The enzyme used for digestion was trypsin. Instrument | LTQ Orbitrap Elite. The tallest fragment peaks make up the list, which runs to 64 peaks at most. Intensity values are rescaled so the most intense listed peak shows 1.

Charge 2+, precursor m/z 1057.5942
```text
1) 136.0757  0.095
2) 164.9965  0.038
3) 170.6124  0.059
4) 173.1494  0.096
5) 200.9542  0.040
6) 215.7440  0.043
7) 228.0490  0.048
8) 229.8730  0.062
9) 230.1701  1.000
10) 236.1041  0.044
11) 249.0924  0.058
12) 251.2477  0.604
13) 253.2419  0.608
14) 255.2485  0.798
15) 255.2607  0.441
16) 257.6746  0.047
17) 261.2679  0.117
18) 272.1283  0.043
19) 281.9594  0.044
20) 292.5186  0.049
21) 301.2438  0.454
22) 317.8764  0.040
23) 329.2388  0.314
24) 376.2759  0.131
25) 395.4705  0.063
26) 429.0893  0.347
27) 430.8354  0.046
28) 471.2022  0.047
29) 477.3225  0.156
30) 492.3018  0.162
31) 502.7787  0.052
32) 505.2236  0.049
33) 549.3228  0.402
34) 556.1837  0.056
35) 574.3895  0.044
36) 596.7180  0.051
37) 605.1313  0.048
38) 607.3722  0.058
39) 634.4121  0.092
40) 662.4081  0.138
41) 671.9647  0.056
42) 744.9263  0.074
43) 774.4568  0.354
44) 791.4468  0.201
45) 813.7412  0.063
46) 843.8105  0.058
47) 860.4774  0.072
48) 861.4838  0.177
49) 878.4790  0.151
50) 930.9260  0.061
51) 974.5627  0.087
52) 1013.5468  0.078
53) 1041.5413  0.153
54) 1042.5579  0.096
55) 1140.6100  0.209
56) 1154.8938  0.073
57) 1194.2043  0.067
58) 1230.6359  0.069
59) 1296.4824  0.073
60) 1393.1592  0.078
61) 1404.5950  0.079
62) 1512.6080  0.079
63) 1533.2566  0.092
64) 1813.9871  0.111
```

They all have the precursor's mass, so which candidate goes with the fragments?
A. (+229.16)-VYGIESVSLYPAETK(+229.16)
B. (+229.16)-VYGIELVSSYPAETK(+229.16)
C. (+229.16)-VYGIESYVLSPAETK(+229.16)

It is C, (+229.16)-VYGIESYVLSPAETK(+229.16). Matched ions (b and y): 9 for A, 8 for B and 13 for C.

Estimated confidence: firm
Annotation: 376.2759 [y1], 477.3225 [y2], 774.4568 [y5], 861.4838 [y6], 974.5627 [y7], 329.2388 [b1], 492.3018 [b2], 549.3228 [b3], 662.4081 [b4], 791.4468 [b5], 878.4790 [b6], 1041.5413 [b7], 1140.6100 [b8], 860.4774 [b6-18], 301.2438 [a1], 634.4121 [a4], 1013.5468 [a7], 136.0757 [immonium Y], 230.1701 [tag ion]